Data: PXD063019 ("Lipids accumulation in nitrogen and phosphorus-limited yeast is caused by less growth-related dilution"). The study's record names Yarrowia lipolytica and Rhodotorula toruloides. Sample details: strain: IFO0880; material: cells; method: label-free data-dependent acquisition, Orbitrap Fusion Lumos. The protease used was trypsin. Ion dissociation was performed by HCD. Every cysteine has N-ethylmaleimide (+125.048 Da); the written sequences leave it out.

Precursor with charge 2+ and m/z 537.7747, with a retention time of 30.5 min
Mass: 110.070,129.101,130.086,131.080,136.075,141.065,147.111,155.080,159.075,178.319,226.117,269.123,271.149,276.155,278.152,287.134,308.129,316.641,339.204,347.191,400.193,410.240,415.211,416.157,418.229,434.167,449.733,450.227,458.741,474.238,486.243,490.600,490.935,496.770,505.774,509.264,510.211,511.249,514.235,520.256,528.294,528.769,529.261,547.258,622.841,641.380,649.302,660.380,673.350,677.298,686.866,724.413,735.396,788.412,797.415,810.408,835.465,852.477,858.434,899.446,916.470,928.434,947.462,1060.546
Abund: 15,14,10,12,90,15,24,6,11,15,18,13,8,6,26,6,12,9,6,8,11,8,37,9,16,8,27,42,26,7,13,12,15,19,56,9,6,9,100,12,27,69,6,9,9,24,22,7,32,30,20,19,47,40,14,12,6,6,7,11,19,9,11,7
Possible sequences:
#1 GTQM[Oxidation]ILHMK (secure, 99%)
Modifications: oxidation on M4
Formula: C45H79N13O13S2
Mass error: -1.2 ppm
Explained intensity: 46%
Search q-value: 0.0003
Fragment matches:
110.070 → immonium H
129.101 → y1-18
130.086 → y1-17
131.080 → a2
141.065 → b2-18
147.111 → y1
159.075 → b2
269.123 → b3-18
278.152 → y2
287.134 → b3
415.211 → y3
416.157 → b4-18
434.167 → b4
450.227 → y7-17^2
458.741 → y7^2
505.774 → parent-64^2
509.264 → y8^2
528.294 → y4
528.769 → parent-18^2
529.261 → parent-17^2
547.258 → b5
641.380 → y5
724.413 → y6-64
788.412 → y6
852.477 → y7-64
899.446 → y7-17
916.470 → y7
928.434 → b8